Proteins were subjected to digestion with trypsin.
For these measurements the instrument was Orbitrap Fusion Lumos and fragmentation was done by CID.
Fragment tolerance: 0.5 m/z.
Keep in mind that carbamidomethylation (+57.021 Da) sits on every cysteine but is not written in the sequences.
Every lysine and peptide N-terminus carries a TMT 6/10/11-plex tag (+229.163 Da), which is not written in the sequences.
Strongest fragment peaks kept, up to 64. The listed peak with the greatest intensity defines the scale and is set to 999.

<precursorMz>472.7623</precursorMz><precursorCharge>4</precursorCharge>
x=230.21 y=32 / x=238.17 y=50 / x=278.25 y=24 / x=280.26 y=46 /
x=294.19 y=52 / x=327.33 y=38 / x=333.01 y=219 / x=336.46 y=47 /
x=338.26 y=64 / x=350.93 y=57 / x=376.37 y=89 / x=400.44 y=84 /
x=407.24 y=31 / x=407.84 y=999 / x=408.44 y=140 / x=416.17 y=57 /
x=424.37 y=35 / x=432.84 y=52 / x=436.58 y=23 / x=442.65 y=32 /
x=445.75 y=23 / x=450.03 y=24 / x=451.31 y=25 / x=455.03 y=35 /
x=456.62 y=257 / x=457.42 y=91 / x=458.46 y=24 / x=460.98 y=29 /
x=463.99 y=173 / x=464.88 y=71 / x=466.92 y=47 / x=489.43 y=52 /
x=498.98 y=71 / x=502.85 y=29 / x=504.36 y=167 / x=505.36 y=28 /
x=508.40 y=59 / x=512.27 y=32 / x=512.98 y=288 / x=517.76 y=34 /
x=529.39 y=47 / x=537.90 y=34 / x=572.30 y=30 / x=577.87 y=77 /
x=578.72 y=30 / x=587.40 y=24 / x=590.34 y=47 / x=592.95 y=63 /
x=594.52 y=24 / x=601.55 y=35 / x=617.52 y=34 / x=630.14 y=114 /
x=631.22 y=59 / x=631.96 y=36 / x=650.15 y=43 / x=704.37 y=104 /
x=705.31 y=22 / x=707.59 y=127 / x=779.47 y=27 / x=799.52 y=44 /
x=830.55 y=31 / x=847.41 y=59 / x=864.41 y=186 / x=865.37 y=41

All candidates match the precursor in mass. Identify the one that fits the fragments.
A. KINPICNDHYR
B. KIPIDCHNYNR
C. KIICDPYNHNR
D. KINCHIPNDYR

Best fit: A

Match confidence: 99%
Assignments: y2 (338.26), b3^2+ (407.84), b4^2+ (456.62), b5^2+ (512.98), b1 (587.40), y4 (590.34), y5 (704.37), y5 M+1 (705.31), b8^2+ (707.59), y6 (864.41), y6 M+1 (865.37)